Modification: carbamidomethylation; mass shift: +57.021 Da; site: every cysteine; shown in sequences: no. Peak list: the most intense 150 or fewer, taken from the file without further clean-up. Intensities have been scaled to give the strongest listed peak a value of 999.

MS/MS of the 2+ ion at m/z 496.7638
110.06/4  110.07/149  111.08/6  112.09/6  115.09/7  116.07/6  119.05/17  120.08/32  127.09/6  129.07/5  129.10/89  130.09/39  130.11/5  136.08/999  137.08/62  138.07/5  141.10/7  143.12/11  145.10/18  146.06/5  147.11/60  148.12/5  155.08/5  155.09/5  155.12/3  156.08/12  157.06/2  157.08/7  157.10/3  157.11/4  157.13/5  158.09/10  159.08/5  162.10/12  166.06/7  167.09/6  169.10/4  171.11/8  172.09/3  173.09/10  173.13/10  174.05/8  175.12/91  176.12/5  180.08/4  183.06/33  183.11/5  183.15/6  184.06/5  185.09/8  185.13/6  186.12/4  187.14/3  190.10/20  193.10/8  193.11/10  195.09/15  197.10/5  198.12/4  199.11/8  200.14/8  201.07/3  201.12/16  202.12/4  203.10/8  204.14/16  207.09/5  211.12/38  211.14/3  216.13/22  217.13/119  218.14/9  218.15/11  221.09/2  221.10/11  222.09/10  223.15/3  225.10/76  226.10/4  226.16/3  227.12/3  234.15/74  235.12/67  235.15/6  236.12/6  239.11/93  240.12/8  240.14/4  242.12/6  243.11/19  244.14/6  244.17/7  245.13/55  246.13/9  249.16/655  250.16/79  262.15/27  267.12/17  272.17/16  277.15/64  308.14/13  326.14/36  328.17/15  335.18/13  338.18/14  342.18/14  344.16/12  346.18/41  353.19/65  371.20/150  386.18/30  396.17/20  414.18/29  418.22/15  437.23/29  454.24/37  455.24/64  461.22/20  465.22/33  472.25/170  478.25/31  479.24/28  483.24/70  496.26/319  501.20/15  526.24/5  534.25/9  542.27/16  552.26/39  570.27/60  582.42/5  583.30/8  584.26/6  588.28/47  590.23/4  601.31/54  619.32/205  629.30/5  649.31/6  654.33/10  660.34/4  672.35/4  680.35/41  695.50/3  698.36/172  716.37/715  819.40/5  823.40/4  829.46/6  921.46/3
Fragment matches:
  136.08 immonium Y
  716.37 y6
  249.16 a2
  619.32 y5
  698.36 y6-H2O
  472.25 y4
  371.20 y3
  110.07 immonium H
  217.13 int PF-CO
  239.11 int TH
  129.10 y1-H2O
  250.16 a2 isotope
  225.10 int HS
  234.15 y2
  483.24 int PFTH
  353.19 y3-H2O
  277.15 b2
  137.08 immonium Y isotope
  570.27 int PFTHS
  147.11 y1
  245.13 int PF
  601.31 y5-H2O
  346.18 int PFT
  130.09 y1-NH3
  211.12 int TH-CO
  454.24 y4-H2O
  326.14 int THS
  120.08 immonium F
  386.18 int FTH
  216.13 y2-H2O
  328.17 int PFT-H2O
  308.14 int THS-H2O
  221.10 int TH-H2O
  218.14 int PF-CO isotope
  246.13 int PF isotope
  240.12 int TH isotope
  829.46 y7
  235.15 y2 isotope
  111.08 immonium H isotope
  207.09 int HS-H2O
  197.10 int HS-CO
  130.11 y1-H2O isotope
  148.12 y1 isotope
  226.10 int HS isotope
Matches:
1) YLPFTHSK, 99%
Mods: none | Elemental formula: C48H69N11O12 | Theoretical neutral mass: 991.5127 Da | Matched intensity: 74% | Bonds covered: 7 of 7 | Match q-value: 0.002 | Neutral mass: 991.513 Da | Order not shown by the fragments: none

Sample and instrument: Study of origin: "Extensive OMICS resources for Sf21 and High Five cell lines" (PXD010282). Species in the dataset: Spodoptera frugiperda and Trichoplusia ni. Sample conditions: strain: Sf21; material: cells; extract: tryptic peptides, high pH reversed-phase prefractionated; method: MaxQuant Andromeda peak list, HCD FTMS. Proteolysis was carried out with trypsin. Where isotope peaks gave a fragment's charge, it was converted to its singly charged m/z.